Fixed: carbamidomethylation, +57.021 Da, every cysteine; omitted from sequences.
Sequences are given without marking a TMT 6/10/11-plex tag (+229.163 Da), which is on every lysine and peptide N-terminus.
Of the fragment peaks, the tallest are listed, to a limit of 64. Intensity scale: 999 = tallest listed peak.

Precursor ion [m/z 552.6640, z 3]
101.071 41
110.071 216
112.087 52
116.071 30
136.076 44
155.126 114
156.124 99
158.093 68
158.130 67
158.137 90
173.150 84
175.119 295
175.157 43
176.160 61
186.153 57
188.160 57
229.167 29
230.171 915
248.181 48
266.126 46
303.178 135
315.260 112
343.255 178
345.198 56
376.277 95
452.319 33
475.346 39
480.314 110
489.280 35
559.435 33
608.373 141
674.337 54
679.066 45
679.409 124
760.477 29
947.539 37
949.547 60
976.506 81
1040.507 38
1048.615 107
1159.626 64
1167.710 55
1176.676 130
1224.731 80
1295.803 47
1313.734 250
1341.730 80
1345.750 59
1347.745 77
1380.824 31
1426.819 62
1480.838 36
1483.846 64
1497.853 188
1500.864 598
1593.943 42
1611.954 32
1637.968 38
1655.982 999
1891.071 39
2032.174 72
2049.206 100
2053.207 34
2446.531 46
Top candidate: LHQAMKGVGTR
How sure: firm, 99%
Next best: nothing close
Precursor error: -0.3 ppm | Matched intensity: 55% | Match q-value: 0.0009 | Residues whose order the peaks leave open: M5-K6, V8-G9
Identified fragments: 101.071 [immonium Q], 110.071 [immonium H], 112.087 [immonium R-NH3], 158.093 [y1-NH3], 175.119 [y1], 230.171 [intact tag], 315.260 [a1], 343.255 [b1], 452.319 [a2], 480.314 [b2], 489.280 [y5], 608.373 [b3], 679.409 [b4], 1048.615 [y8], 1167.710 [b6], 1176.676 [y9], 1224.731 [b7], 1313.734 [y10], 1380.824 [b9], 1655.982 [parent]

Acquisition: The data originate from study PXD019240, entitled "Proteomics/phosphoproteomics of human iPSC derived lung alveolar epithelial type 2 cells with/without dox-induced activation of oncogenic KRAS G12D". The analysed material came from Homo sapiens. Recorded for this sample: strain: iPSC line with NKX2-1 GFP and SFTPC tdTomato reporters; material: iPSC-derived alveolar epithelial type 2 cells; genotype: doxycycline-inducible KRAS G12D in AAVS1; extract: whole proteome; tmt mix: doxycycline vs vehicle. The protease used was trypsin. Recorded on Q Exactive HF-X. The peak lists were processed by MaxQuant, which moves fragments of known charge to their 1+ m/z.